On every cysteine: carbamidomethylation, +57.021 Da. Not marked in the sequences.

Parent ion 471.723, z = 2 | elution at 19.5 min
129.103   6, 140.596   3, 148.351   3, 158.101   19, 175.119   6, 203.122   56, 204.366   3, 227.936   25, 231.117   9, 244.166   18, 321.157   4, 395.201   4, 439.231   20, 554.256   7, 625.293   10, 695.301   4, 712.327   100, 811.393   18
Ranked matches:
* MVSADTYR (prob. 0.99)
PTMs: none
Calculated mass: 941.4277 Da
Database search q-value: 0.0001
Neutral mass: 941.431 Da
Annotation: y1 175.12 | a2 203.12 | b2 231.12 | y2-NH3 321.16 | y3 439.23 | y4 554.26 | y5 625.29 | y6-NH3 695.30 | y6 712.33 | y7 811.39

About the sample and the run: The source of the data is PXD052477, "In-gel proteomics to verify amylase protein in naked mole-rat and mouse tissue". Species listed for the study: Mus musculus and Heterocephalus glaber. Tissue homogenized in RIPA, SDS-PAGE, gel bands (22-65 kDa) excised, reduced, alkylated, trypsin digested, StageTip cleanup; nanoLC C18 on Orbitrap Exploris 480 with FAIMS (-40/-60 V), DDA top 12. Experimental condition: extract: in-gel tryptic digest. Proteolytic enzyme: trypsin. Acquisition: HCD on Orbitrap Exploris 480.